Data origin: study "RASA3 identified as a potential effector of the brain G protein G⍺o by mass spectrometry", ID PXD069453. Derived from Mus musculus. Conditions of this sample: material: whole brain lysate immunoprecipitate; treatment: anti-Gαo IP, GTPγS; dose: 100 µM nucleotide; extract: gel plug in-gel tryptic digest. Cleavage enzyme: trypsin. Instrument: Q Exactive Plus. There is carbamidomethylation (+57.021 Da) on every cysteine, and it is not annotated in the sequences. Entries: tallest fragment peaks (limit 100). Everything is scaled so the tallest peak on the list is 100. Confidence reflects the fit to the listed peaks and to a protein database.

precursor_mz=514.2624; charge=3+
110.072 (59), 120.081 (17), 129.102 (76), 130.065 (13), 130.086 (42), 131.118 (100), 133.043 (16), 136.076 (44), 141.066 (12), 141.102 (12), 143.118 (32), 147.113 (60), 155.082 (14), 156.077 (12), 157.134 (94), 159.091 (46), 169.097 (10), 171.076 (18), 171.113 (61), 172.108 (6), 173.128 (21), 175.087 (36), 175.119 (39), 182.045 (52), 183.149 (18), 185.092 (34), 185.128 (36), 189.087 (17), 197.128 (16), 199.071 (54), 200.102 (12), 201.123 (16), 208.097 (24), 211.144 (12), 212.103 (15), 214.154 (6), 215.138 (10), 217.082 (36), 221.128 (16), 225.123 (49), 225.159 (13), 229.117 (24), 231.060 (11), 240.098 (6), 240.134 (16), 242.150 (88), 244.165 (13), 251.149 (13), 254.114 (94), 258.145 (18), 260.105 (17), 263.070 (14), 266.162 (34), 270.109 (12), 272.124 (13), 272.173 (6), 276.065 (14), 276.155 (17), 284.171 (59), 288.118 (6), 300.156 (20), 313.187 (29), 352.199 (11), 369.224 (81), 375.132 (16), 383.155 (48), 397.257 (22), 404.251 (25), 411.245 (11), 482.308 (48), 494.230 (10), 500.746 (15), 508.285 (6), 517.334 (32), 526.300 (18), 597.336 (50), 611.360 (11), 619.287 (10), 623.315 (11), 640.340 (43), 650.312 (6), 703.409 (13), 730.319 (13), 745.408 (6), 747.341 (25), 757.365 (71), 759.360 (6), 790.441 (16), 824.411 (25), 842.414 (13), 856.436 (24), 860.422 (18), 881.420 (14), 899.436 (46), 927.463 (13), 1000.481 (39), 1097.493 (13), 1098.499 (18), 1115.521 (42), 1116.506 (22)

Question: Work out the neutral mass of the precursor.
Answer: First m/z − 1.00728, then × 3: 1539.765 Da.

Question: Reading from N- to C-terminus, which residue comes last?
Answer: K = lysine.

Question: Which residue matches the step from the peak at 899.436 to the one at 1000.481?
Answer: Observed 101.045, residue mass 101.048, matched to threonine (T).

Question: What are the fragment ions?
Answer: 110.07 [imm. H], 129.10 [y(1)-H2O], 130.09 [y(1)-NH3], 147.11 [y(1)], 159.09 [imm. W], 214.15 [a(2)], 225.12 [b(2)-NH3], 242.15 [b(2)], 266.16 [y(2)-H2O], 284.17 [y(2)], 300.16 [int. ALD], 313.19 [b(3)], 397.26 [y(3)], 500.75 [y(8)++], 508.29 [y(4)-H2O], 526.30 [y(4)], 623.32 [y(5)-NH3], 640.34 [y(5)], 824.41 [y(6)-H2O], 842.41 [y(6)], 881.42 [y(7)-H2O], 899.44 [y(7)], 1000.48 [y(8)], 1097.49 [y(9)-H2O], 1098.50 [y(9)-H2O 13C], 1115.52 [y(9)]

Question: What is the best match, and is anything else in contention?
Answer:
1) LQALDTGW[+15.9949]NELHK - 0.90